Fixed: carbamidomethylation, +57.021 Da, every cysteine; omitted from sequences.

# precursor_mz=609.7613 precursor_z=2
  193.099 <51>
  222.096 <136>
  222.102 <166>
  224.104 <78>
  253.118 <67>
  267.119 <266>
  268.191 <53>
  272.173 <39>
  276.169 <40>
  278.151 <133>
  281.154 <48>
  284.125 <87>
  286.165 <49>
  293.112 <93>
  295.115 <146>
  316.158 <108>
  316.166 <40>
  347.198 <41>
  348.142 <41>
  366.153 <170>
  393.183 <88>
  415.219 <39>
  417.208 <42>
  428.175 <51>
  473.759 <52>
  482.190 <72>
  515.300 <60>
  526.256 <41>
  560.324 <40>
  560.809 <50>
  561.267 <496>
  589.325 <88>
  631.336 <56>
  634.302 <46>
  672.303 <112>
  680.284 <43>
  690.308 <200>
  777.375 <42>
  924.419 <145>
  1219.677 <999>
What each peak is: 278.151 (y2 +MK); 393.183 (y3 +D); 561.267 (y5 +PA); 690.308 (y6 +E); 924.419 (y8 +AY); 295.115 (b2 +MY); 366.153 (b3 +A); 672.303 (y6-H2O); 348.142 (b3-H2O); 267.119 (a2); 284.125 (int. PAD)
Leading candidate: MYAYEPADMK, probability 99%
Elemental formula: C54H79N11O17S2; Calculated monoisotopic mass: 1217.5097 Da; Precursor mass error: -1.3 ppm; Matched intensity: 41%; Backbone bonds with an ion: 6 of 9; Order taken from the database: M1-Y2, P6-A7, M9-K10

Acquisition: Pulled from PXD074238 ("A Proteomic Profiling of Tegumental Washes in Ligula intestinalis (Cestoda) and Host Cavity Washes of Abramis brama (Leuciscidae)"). The sample: extract: PBS wash with protease inhibitors. The peptides come from proteins digested with trypsin. MS used: timsTOF Pro.